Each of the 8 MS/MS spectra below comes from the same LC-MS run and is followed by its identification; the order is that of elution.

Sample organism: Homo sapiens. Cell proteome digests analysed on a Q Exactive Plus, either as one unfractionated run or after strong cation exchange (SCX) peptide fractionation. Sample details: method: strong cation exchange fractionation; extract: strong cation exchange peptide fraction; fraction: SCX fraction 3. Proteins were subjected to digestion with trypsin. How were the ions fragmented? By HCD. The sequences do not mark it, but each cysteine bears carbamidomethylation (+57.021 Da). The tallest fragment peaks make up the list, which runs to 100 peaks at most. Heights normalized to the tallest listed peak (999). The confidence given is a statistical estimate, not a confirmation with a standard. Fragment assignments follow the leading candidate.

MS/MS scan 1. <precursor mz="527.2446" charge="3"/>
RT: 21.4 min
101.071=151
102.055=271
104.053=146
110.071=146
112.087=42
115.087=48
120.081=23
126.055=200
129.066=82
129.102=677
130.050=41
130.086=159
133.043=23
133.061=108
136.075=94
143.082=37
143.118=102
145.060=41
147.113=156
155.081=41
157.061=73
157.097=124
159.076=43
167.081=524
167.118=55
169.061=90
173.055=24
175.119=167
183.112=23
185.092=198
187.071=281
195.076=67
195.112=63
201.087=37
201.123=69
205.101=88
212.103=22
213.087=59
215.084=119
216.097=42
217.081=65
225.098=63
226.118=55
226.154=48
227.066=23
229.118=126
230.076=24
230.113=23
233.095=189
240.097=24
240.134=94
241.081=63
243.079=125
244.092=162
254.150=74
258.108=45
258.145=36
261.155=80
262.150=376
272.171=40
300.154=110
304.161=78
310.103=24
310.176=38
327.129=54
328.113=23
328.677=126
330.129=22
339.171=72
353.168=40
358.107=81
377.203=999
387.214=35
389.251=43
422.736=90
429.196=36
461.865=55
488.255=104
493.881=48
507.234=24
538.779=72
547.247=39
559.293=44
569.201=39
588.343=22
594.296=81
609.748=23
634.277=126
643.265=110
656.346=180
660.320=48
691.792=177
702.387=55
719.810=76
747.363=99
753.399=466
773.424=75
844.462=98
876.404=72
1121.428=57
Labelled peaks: y1 at 147.11 | y2 at 261.16 | y3 at 389.25 | y5 at 588.34 | y6 at 702.39 | y7 at 773.42 | y7++ at 387.21 | y8 at 844.46 | y8++ at 422.74 | y9++ at 488.26 | y10++ at 538.78 | y12++ at 660.32 | y1-H2O at 129.10 | y1-NH3 at 130.09 | y11-NH3++ at 594.30 | b2-H2O at 243.08 | b3-H2O at 358.11 | a1 at 102.06 | a2 at 233.10 | immonium Q at 101.07 | immonium M at 104.05
Hits:
#1 EMDQTMAANAQKNK	confident
Modified residues: none | Elemental formula: C62H106N20O24S2 | Cleavages seen: 10 of 13 | From protein: UMP-CMP kinase (CMPK1, P30085) | Precursor neutral mass: 1578.712 Da | Order not shown by the fragments: E1-M2, D3-Q4, A10-Q11

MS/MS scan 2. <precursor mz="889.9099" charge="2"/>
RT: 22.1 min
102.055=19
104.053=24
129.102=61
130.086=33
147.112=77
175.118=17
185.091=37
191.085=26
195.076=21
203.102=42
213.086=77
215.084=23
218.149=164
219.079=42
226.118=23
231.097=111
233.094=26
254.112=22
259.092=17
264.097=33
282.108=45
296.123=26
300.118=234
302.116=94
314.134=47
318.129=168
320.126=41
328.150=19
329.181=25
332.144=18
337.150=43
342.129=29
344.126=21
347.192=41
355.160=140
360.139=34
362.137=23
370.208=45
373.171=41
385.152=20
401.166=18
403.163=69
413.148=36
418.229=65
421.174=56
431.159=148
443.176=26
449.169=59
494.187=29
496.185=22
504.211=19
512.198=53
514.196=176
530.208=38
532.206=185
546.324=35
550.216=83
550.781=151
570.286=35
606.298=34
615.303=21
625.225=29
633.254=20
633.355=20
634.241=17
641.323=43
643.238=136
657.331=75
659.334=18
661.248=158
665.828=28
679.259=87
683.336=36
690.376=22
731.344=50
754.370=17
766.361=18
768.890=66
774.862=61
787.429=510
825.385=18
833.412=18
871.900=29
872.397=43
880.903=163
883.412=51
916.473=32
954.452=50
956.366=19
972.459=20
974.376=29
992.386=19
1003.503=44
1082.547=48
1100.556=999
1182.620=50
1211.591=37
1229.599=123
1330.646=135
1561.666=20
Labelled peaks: y1 at 147.11 | y2 at 218.15 | y3 at 347.19 | y4 at 418.23 | y5 at 546.32 | y6 at 633.36 | y7 at 690.38 | y8 at 787.43 | y9 at 916.47 | y10 at 1003.50 | y11 at 1100.56 | y11++ at 550.78 | y12 at 1229.60 | y12++ at 615.30 | y13 at 1330.65 | y13++ at 665.83 | y14++ at 731.34 | y15++ at 774.86 | y16++ at 825.39 | b2 at 231.10 | b3 at 318.13 | b4 at 449.17 | b5 at 550.22 | b6 at 679.26 | b9 at 992.39 | b15 at 1561.67 | y1-H2O at 129.10 | y1-NH3 at 130.09 | y3-H2O at 329.18 | y11-H2O at 1082.55 | y12-H2O at 1211.59 | y12-H2O++ at 606.30 | b2-H2O at 213.09 | b3-H2O at 300.12 | b4-H2O at 431.16 | b5-H2O at 532.21 | b6-H2O at 661.25 | b9-H2O at 974.38 | a1 at 102.06 | a2 at 203.10 | a4 at 421.17 | precursor-H2O++ at 880.90 | int. PS at 185.09 | int. SM-CO at 191.09 | int. MT-H2O at 215.08 | int. SM at 219.08 | int. MT at 233.09 | int. EPS-H2O at 296.12 | int. TSM-H2O at 302.12 | int. EPS at 314.13 | int. TSM at 320.13 | int. TEP at 328.15 | int. MTE-H2O at 344.13 | int. MTE at 362.14 | int. PGSK at 370.21 | int. EPSE at 443.18 | int. PGSKAE at 570.29 | immonium M at 104.05
Hits:
#1 ETSMTEPSEPGSKAEAK	confident
Modified residues: none | Elemental formula: C72H119N19O31S | Cleavages seen: 16 of 16 | From protein: G patch domain-containing protein 8 (GPATCH8, Q9UKJ3) | Precursor neutral mass: 1777.805 Da | Order not shown by the fragments: none

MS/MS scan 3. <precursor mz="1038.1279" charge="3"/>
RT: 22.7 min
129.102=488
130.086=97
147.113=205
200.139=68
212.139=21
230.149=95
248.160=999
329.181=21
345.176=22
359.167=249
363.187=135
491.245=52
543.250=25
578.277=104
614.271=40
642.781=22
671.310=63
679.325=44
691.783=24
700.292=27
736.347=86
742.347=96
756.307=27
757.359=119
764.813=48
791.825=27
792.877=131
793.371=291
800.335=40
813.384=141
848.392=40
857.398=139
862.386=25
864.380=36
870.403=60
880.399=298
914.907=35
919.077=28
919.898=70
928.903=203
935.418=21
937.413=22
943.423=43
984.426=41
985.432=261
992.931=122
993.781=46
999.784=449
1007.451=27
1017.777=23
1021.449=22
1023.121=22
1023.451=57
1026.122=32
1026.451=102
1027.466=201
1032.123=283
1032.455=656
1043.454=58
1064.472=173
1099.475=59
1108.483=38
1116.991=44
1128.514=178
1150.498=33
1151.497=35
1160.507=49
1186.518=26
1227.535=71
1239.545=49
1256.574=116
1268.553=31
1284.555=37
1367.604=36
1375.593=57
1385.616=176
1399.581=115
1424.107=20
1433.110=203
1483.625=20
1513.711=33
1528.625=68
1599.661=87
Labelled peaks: y1 at 147.11 | y2 at 248.16 | y3 at 363.19 | y4 at 491.25 | y5 at 578.28 | y6 at 679.33 | y7 at 736.35 | y8 at 793.37 | y9 at 880.40 | y10 at 1027.47 | y11 at 1128.51 | y12 at 1256.57 | y13 at 1385.62 | y14 at 1513.71 | y14++ at 757.36 | y15++ at 792.88 | y16++ at 857.40 | y17++ at 914.91 | y18++ at 943.42 | y19++ at 1007.45 | y20++ at 1064.47 | y22++ at 1150.50 | y29+++ at 999.78 | b3 at 359.17 | b5 at 543.25 | b6 at 671.31 | b7 at 742.35 | b8 at 813.38 | b9 at 870.40 | b10 at 985.43 | b11 at 1099.48 | b12 at 1227.54 | b12++ at 614.27 | b13 at 1284.56 | b13++ at 642.78 | b14 at 1399.58 | b14++ at 700.29 | b15 at 1528.63 | b15++ at 764.81 | b16 at 1599.66 | b16++ at 800.34 | b17++ at 864.38 | b18++ at 928.90 | b19++ at 992.93 | b20++ at 1043.45 | b21++ at 1116.99 | b22++ at 1160.51 | b27++ at 1375.59 | b28++ at 1433.11 | b29++ at 1483.63 | y1-H2O at 129.10 | y1-NH3 at 130.09 | y2-H2O at 230.15 | y3-H2O at 345.18 | y9-H2O at 862.39 | y12-NH3 at 1239.55 | y13-H2O at 1367.60 | y16-H2O++ at 848.39 | b14-NH3++ at 691.78 | b15-NH3++ at 756.31 | b16-NH3++ at 791.83 | b18-H2O++ at 919.90 | b19-NH3++ at 984.43 | b21-NH3++ at 1108.48 | b22-H2O++ at 1151.50 | b28-H2O++ at 1424.11 | precursor-H2O+++ at 1032.12 | precursor-NH3+++ at 1032.46 | int. AK at 200.14 | int. EAK at 329.18
Hits:
#1 DSRPSQAAGDNQGDEAKEQTFSGGTSQDTK	confident
Modified residues: none | Elemental formula: C123H194N40O55 | Cleavages seen: 27 of 29 | From protein: Thyroid hormone receptor-associated protein 3 (THRAP3, Q9Y2W1) | Precursor neutral mass: 3111.362 Da | Order not shown by the fragments: S2-R3, P4-S5

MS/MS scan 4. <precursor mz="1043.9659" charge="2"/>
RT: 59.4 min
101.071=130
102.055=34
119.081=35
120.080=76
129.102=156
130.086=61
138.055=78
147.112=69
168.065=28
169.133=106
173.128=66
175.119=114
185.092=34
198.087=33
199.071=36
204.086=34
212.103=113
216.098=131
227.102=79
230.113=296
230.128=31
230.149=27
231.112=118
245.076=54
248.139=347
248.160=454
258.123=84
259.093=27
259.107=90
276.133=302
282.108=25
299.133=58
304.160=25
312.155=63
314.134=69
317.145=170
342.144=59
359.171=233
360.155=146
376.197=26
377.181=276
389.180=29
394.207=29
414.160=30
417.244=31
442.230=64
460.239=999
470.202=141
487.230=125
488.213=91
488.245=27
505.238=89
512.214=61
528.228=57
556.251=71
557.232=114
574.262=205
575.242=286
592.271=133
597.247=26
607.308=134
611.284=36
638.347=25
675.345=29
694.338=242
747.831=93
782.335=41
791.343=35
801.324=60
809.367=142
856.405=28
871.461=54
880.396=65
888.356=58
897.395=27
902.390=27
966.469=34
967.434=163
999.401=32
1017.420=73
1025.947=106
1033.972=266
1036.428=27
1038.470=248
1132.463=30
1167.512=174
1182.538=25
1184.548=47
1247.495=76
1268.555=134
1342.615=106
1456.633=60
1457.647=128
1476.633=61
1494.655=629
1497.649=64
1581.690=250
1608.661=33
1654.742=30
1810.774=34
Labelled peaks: y1 at 147.11 | y2 at 248.16 | y4 at 460.24 | y5 at 607.31 | y6 at 694.34 | y7 at 809.37 | y8 at 880.40 | y9 at 967.43 | y10 at 1038.47 | y11 at 1167.51 | y12 at 1268.56 | y14 at 1494.66 | y14++ at 747.83 | y15 at 1581.69 | y15++ at 791.34 | b2 at 276.13 | b3 at 377.18 | b4 at 505.24 | b5 at 592.27 | y1-H2O at 129.10 | y1-NH3 at 130.09 | y2-H2O at 230.15 | y4-H2O at 442.23 | y14-H2O at 1476.63 | y15-H2O++ at 782.34 | y17-NH3++ at 897.40 | b2-H2O at 258.12 | b2-NH3 at 259.11 | b3-H2O at 359.17 | b3-NH3 at 360.16 | b4-H2O at 487.23 | b4-NH3 at 488.21 | b5-H2O at 574.26 | b5-NH3 at 575.24 | b8-NH3 at 902.39 | a1 at 101.07 | a2 at 248.14 | int. SP at 185.09 | int. QS-H2O at 198.09 | int. TQ-H2O at 212.10 | int. QS at 216.10 | int. PE at 227.10 | int. TQ at 230.11 | int. TQS-H2O at 299.13 | int. SPE at 314.13 | int. TQS at 317.15 | int. PETEA at 528.23 | immonium E at 102.06 | immonium F at 120.08
Hits:
#1 QFTQSPETEASADSFPDTK picked at isotope +1	fairly confident
Modified residues: none | Elemental formula: C89H132N22O36 | Cleavages seen: 15 of 18 | From protein: Synemin (SYNM, O15061) | Precursor neutral mass: 2085.917 Da (M+1 peak) | Order not shown by the fragments: Q1-F2, P6-E7, P16-D17

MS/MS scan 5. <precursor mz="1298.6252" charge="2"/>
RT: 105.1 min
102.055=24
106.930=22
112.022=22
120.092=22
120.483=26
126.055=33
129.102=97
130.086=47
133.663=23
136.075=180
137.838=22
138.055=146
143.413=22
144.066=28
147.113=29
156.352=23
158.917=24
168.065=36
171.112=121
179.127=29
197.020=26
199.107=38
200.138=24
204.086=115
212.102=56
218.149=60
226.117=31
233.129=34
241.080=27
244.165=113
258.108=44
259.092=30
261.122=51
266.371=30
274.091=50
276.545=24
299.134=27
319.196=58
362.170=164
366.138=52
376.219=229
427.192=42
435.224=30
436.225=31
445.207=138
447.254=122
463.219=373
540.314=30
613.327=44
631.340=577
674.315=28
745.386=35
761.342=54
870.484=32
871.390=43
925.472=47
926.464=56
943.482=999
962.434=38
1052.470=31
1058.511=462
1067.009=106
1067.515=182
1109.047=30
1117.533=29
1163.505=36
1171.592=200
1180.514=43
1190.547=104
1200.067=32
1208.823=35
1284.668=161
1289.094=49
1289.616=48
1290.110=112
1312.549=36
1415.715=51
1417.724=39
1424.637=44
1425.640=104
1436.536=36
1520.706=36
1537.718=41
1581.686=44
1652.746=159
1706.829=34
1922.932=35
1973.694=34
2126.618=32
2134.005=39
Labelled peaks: y1 at 147.11 | y2 at 218.15 | y3 at 319.20 | y4 at 376.22 | y5 at 447.25 | y7 at 631.34 | y8 at 745.39 | y10 at 943.48 | y11 at 1058.51 | y12 at 1171.59 | y13 at 1284.67 | y14 at 1415.72 | y16 at 1706.83 | y20++ at 1067.01 | y21++ at 1117.53 | b2 at 199.11 | b3 at 362.17 | b4 at 463.22 | b6 at 674.32 | b7 at 761.34 | b9 at 1052.47 | b10 at 1180.51 | b12 at 1424.64 | b13 at 1537.72 | b14 at 1652.75 | y1-H2O at 129.10 | y1-NH3 at 130.09 | y2-H2O at 200.14 | y7-H2O at 613.33 | y10-H2O at 925.47 | y10-NH3 at 926.46 | y22-NH3++ at 1190.55 | b4-H2O at 445.21 | b8-H2O at 871.39 | b10-NH3 at 1163.51 | b13-NH3 at 1520.71 | a2 at 171.11 | a4 at 435.22 | precursor-H2O++ at 1289.09 | precursor-NH3++ at 1289.62 | int. PN at 212.10 | int. PY-CO at 233.13 | int. PY at 261.12 | int. PNS at 299.13 | int. PNSQ at 427.19 | immonium Y at 136.08 | y20++ 13C at 1067.52 | precursor-NH3++ 13C at 1290.11 | b12 13C at 1425.64
Hits:
#1 TPYTPNSQYQMLLDPTNPSAGTAK picked at isotope +1	fairly confident
Modified residues: none | Elemental formula: C113H175N29O39S | Cleavages seen: 19 of 23 | From protein: MYND-type zinc finger-containing chromatin reader ZMYND8 (ZMYND8, Q9ULU4) | Precursor neutral mass: 2595.236 Da (M+1 peak) | Order not shown by the fragments: T1-P2, P5-N6, P15-T16, P18-S19

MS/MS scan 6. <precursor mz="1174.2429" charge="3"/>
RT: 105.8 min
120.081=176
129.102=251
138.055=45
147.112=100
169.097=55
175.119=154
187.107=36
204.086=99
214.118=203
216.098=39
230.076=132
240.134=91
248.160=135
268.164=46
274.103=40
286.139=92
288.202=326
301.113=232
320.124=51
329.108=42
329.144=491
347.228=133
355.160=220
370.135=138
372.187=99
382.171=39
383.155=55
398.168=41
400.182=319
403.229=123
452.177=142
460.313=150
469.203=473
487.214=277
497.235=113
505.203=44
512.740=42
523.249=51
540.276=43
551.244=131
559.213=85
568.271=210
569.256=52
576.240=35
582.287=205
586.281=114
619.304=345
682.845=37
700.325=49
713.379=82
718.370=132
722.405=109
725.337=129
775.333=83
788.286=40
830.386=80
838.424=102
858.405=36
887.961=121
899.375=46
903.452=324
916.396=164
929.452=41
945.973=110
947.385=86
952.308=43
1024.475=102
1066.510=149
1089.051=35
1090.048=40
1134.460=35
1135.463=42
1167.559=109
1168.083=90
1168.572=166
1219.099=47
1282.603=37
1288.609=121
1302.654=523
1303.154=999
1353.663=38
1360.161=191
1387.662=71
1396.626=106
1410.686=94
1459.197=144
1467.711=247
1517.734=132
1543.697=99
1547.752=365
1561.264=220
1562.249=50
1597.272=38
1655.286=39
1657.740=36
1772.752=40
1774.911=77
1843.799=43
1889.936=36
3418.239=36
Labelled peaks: y1 at 147.11 | y2 at 248.16 | y3 at 347.23 | y4 at 460.31 | y6 at 722.41 | y15 at 1547.75 | y16++ at 838.42 | y17 at 1774.91 | y17++ at 887.96 | y18 at 1889.94 | y21++ at 1089.05 | y23++ at 1168.08 | y26++ at 1302.65 | y27++ at 1360.16 | y28++ at 1410.69 | y29++ at 1467.71 | b2 at 214.12 | b3 at 329.14 | b4 at 400.18 | b5 at 487.21 | b6 at 586.28 | b7 at 700.33 | b9 at 916.40 | y1-H2O at 129.10 | y29-NH3++ at 1459.20 | b4-H2O at 382.17 | b4-NH3 at 383.16 | b5-H2O at 469.20 | b6-H2O at 568.27 | b6-NH3 at 569.26 | b9-NH3 at 899.38 | a4 at 372.19 | int. PA at 169.10 | int. SV at 187.11 | int. NT at 216.10 | int. ND at 230.08 | int. DAS at 274.10 | int. NDA at 301.11 | immonium F at 120.08 | y26++ 13C at 1303.15
Hits:
#1 VNDASVNTDPATSASTVDVKPSPSAAEADFDIVTK picked at isotope +1	fairly confident
Modified residues: none | Elemental formula: C149H239N39O59 | Cleavages seen: 19 of 34 | From protein: Tax1-binding protein 1 (TAX1BP1, Q86VP1) | Precursor neutral mass: 3519.707 Da (M+1 peak) | Order not shown by the fragments: V1-N2, P10-T12, S13-A14, S15-V17, P21-D29, F30-D31

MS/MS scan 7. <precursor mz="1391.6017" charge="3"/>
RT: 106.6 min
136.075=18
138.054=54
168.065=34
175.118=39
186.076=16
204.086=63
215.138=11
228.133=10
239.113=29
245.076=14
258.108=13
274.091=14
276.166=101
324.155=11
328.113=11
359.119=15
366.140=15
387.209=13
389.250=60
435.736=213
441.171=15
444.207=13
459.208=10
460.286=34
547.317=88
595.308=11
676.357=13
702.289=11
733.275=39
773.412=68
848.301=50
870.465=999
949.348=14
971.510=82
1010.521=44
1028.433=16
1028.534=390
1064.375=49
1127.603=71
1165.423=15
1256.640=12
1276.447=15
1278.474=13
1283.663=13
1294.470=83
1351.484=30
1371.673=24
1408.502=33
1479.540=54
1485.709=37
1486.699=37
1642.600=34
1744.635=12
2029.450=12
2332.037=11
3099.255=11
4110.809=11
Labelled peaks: y1 at 175.12 | y2 at 276.17 | y3 at 389.25 | y4 at 460.29 | y5 at 547.32 | y6 at 676.36 | y7 at 773.41 | y7++ at 387.21 | y8 at 870.47 | y8++ at 435.74 | y9 at 971.51 | y10 at 1028.53 | y11 at 1127.60 | y12 at 1256.64 | y13 at 1371.67 | y14 at 1485.71 | b2 at 239.11 | b4 at 441.17 | b6 at 733.28 | b7 at 848.30 | b8 at 949.35 | b9 at 1064.38 | b10 at 1165.42 | b11 at 1294.47 | b12 at 1351.48 | b13 at 1408.50 | b14 at 1479.54 | b15 at 1642.60 | y10-H2O at 1010.52 | b11-H2O at 1276.45 | int. TL at 215.14 | int. LN at 228.13 | int. ED at 245.08 | int. QE at 258.11 | int. PPE at 324.16 | int. NDE at 359.12 | int. TLND at 444.21 | int. LDET at 459.21 | int. PPESAI at 595.31 | immonium Y at 136.08
Hits:
#1 HTSDYEDTDTEGGAYTDQELDETLNDEVGTPPESAITR picked at isotope +1	fairly confident
Modified residues: none | Elemental formula: C172H259N45O76 | Cleavages seen: 26 of 37 | From protein: Tight junction protein 1 (TJP1, Q07157) | Precursor neutral mass: 4171.783 Da (M+1 peak) | Order not shown by the fragments: H1-T2, S3-D4, Y5-E6, T16-L24

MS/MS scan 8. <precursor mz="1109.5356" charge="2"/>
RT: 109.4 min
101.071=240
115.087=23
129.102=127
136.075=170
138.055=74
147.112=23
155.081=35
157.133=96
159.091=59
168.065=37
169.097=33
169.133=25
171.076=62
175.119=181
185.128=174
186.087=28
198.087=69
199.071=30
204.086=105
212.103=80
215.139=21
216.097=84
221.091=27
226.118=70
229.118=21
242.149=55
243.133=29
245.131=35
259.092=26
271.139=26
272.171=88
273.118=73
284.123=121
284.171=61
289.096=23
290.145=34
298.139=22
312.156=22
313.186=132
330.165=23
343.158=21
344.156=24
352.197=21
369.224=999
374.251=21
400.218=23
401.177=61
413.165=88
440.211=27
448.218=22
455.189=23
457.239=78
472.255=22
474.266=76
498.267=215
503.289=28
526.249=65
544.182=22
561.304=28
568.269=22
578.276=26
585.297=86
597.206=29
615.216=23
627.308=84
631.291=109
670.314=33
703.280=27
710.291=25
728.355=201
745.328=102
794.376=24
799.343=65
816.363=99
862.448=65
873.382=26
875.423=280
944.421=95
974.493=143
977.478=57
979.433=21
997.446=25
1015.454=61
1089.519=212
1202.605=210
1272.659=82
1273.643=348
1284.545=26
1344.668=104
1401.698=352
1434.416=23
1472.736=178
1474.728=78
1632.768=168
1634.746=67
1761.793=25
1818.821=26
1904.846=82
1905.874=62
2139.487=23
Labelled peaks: y1 at 175.12 | y2 at 272.17 | y3 at 369.22 | y4 at 498.27 | y5 at 627.31 | y6 at 728.36 | y7 at 875.42 | y8 at 974.49 | y9 at 1089.52 | y10 at 1202.61 | y11 at 1273.64 | y12 at 1344.67 | y13 at 1401.70 | y14 at 1472.74 | y15 at 1632.77 | b2 at 185.13 | b3 at 313.19 | b4 at 400.22 | b5 at 457.24 | b6 at 585.30 | b7 at 745.33 | b8 at 816.36 | b9 at 873.38 | b10 at 944.42 | b11 at 1015.45 | y3-NH3 at 352.20 | b5-NH3 at 440.21 | b6-NH3 at 568.27 | b8-NH3 at 799.34 | b11-H2O at 997.45 | a2 at 157.13 | int. GQ at 186.09 | int. QS-H2O at 198.09 | int. QS at 216.10 | int. LD at 229.12 | int. LQ at 242.15 | int. EE at 259.09 | int. AGAA at 271.14 | int. QSG at 273.12 | int. QC at 289.10 | int. QSGQ at 401.18 | immonium Q at 101.07
Hits:
#1 ALQSGQCAGAALDVFTEEPPR picked at isotope +1	fairly confident
Modified residues: only the fixed ones | Elemental formula: C94H149N27O33S | Cleavages seen: 19 of 20 | From protein: D-3-phosphoglycerate dehydrogenase (PHGDH, O43175) | Precursor neutral mass: 2217.057 Da (M+1 peak) | Order not shown by the fragments: A1-L2